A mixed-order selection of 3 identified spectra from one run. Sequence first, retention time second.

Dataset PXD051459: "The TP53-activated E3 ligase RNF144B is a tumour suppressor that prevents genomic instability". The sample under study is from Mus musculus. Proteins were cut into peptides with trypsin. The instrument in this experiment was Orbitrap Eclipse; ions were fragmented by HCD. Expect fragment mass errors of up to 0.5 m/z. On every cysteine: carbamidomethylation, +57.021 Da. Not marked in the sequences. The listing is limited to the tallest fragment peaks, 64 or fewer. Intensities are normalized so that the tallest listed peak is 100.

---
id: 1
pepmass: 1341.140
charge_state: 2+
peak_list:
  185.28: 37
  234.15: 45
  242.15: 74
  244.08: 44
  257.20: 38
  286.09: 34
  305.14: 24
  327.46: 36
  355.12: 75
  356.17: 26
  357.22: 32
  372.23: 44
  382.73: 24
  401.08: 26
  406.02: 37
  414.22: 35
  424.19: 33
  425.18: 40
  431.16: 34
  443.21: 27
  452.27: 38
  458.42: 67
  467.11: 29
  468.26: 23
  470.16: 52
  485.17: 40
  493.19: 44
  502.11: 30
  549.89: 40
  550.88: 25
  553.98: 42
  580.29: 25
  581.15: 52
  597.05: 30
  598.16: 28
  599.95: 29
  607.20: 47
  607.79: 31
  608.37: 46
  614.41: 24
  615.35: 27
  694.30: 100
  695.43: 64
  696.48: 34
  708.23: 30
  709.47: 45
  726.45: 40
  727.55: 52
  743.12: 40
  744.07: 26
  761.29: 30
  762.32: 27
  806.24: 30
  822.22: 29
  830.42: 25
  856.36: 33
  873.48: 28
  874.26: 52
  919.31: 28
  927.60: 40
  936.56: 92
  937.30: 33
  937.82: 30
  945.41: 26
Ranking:
#1 ALGLDQQFAGLDLNSSDNQSGGSTASK, probability 0.99
Labelled peaks: [(234.15, "y2"), (305.14, "y3"), (406.02, "y4"), (493.19, "y5"), (607.20, "y7"), (694.30, "y8"), (822.22, "y9"), (936.56, "y10"), (185.28, "b2"), (242.15, "b3"), (355.12, "b4"), (470.16, "b5"), (726.45, "b7"), (873.48, "b8"), (919.31, "y10-17"), (452.27, "b5-18"), (580.29, "b6-18"), (708.23, "b7-18"), (856.36, "b8-17"), (356.17, "b4 iso1")]
Recorded at 81.8 min

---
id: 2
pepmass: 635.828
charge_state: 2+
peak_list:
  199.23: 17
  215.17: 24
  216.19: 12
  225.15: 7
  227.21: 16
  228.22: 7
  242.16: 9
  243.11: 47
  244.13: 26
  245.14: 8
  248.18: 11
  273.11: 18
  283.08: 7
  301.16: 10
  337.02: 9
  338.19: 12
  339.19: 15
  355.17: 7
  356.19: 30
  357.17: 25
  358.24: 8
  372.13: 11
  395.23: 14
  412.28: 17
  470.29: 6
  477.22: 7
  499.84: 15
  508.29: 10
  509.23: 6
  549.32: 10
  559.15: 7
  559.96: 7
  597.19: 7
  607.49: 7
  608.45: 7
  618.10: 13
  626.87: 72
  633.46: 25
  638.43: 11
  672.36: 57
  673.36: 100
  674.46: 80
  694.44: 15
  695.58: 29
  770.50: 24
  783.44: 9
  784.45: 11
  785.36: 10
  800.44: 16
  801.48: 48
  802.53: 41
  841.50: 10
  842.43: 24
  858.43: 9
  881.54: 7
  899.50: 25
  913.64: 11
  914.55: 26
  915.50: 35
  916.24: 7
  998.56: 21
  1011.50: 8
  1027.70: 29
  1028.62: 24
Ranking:
#1 LENLEEEGLPK, probability 0.99
Labelled peaks: [(672.36, "y6"), (801.48, "y7"), (243.11, "b2"), (470.29, "b4"), (1027.70, "b9"), (227.21, "y2-17"), (783.44, "y7-18"), (784.45, "y7-17"), (1011.50, "y9-17"), (225.15, "b2-18"), (215.17, "a2"), (339.19, "b3-18 or y3-18"), (914.55, "y8 or b8"), (626.87, "p-18^2")]
Recorded at 71.9 min

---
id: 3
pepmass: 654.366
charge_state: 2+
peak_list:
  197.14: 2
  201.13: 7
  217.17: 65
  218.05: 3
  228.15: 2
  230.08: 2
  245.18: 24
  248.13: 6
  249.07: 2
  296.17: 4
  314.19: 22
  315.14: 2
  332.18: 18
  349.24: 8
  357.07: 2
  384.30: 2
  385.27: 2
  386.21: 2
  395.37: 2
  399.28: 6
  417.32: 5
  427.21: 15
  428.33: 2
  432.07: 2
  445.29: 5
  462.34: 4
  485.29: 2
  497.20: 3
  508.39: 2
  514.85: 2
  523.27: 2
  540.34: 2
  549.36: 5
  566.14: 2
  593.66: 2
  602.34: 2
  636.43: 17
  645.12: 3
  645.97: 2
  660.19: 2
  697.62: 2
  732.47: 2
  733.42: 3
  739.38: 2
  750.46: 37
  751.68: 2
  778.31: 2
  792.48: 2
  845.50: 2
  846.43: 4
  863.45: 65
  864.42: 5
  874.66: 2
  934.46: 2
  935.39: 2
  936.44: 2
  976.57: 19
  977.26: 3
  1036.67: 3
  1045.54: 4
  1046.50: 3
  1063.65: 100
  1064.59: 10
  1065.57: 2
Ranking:
#1 MLSIINSSITTK, probability 0.99
Labelled peaks: [(248.13, "y2"), (349.24, "y3"), (462.34, "y4"), (549.36, "y5"), (636.43, "y6"), (750.46, "y7"), (863.45, "y8"), (976.57, "y9"), (1063.65, "y10"), (245.18, "b2"), (332.18, "b3"), (846.43, "b8"), (732.47, "y7-18"), (733.42, "y7-17"), (1045.54, "y10-18"), (228.15, "b2-17"), (314.19, "b3-18"), (427.21, "b4-18"), (540.34, "b5-18"), (217.17, "a2"), (417.32, "a4"), (428.33, "b4-18 iso1"), (864.42, "y8 iso1"), (1046.50, "y10-18 iso1"), (1064.59, "y10 iso1")]
Recorded at 63.5 min